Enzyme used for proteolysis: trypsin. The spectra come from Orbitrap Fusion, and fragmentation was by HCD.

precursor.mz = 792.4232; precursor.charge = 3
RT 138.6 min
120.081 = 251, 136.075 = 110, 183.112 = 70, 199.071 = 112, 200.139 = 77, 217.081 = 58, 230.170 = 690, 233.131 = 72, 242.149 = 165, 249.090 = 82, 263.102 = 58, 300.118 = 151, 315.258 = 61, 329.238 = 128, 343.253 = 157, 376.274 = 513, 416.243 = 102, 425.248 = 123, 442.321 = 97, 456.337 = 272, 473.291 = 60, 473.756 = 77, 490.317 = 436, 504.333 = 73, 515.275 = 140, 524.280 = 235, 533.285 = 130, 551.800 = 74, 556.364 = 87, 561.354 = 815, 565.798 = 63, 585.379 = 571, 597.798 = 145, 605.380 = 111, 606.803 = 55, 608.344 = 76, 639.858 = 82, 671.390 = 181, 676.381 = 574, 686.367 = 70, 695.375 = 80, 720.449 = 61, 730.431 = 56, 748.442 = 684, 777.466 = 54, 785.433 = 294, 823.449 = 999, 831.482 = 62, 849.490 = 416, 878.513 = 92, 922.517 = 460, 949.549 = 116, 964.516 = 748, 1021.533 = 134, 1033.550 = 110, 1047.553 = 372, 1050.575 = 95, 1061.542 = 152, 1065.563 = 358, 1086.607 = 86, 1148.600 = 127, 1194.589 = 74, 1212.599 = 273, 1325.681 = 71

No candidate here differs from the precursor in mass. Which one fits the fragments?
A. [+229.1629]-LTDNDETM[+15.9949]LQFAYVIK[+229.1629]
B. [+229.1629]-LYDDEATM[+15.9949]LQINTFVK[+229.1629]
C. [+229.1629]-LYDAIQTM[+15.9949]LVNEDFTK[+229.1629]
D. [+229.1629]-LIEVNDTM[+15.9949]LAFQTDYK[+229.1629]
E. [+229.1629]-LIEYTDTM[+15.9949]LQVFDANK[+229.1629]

(E)
Matched b and y ions: 2 for A, 2 for B, 2 for C, 4 for D and 16 for E.

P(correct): 99%
Fragment matches:
376.274 → y1
490.317 → y2
561.354 → y3
676.381 → y4
823.449 → y5
922.517 → y6
1050.575 → y7
343.253 → b1
456.337 → b2
585.379 → b3
748.442 → b4
849.490 → b5
964.516 → b6
1065.563 → b7
1212.599 → b8
1325.681 → b9
473.291 → y2-NH3
1033.550 → y7-NH3
730.431 → b4-H2O
831.482 → b5-H2O
1047.553 → b7-H2O
1148.600 → b8-CH4SO
1194.589 → b8-H2O
315.258 → a1
720.449 → a4
199.071 → int TD-H2O
217.081 → int TD
242.149 → int LQ
249.090 → int TM[+15.9949]
263.102 → int FD
120.081 → Imm-F
136.075 → Imm-Y
230.170 → tag ion